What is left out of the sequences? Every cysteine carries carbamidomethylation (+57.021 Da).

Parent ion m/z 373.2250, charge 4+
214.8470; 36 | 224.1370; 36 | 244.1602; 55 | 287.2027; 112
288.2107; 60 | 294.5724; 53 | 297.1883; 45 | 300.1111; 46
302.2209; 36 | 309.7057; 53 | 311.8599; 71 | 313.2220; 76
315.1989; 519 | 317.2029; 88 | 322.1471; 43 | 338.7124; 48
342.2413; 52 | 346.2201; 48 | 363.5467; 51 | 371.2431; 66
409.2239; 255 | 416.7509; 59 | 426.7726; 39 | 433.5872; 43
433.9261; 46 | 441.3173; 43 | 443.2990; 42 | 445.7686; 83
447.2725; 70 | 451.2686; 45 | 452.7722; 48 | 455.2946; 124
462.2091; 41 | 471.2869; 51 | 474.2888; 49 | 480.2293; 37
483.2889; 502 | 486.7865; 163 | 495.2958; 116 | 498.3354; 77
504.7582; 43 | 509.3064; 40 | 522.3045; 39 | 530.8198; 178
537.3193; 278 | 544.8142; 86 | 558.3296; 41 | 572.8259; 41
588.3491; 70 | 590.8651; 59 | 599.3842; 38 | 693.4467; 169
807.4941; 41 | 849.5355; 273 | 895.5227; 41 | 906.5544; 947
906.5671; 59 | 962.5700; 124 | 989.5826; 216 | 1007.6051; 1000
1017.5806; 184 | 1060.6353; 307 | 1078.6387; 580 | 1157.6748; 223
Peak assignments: [(1007.6051, "y9+"), (906.5544, "y8+"), (1078.6387, "y10+"), (483.2889, "b5+"), (1060.6353, "y10-H2O+"), (989.5826, "y9-H2O+"), (530.8198, "y10-H2O++"), (455.2946, "a5+"), (495.2958, "y9-H2O++")]
Peptide call: LVAQATSGAKFLKR 0.45; alternatively none of these 0.55
Measured neutral mass: 1488.871 Da

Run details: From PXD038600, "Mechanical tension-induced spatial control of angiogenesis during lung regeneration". The sample derives from Mus musculus. Digested with trypsin. MS instrument: Q Exactive HF.